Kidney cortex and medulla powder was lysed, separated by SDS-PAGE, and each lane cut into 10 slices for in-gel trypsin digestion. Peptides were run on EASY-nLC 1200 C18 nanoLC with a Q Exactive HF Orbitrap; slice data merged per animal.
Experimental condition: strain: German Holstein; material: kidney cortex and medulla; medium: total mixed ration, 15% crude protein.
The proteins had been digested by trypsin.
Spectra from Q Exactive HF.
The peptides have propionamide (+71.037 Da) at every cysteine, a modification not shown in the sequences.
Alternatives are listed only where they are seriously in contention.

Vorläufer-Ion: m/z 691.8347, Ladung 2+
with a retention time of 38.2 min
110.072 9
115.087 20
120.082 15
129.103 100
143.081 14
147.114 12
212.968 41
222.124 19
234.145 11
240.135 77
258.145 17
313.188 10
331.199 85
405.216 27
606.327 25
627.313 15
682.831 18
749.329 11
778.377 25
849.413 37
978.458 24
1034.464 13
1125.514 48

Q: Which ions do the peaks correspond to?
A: 147.114: y1 +K | 234.145: y2 +S | 331.199: y3 +P | 606.327: y5 +FQ | 778.377: y7 +GD | 849.413: y8 +A | 978.458: y9 +E | 1125.514: y10 +F | 627.313: y11++ +K | 258.145: b2 +EK | 405.216: b3 +F | 129.103: y1-H2O | 313.188: y3-H2O | 240.135: b2-H2O | 1034.464: b9-H2O | 682.831: prec-H2O++ | 120.082: imm(F)

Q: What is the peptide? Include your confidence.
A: EKFEAGDFQPSK
How sure: 0.99
Not ruled out: none found

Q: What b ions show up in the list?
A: b2 and b3.

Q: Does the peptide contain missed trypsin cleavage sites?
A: Count: 1. Location: after K2.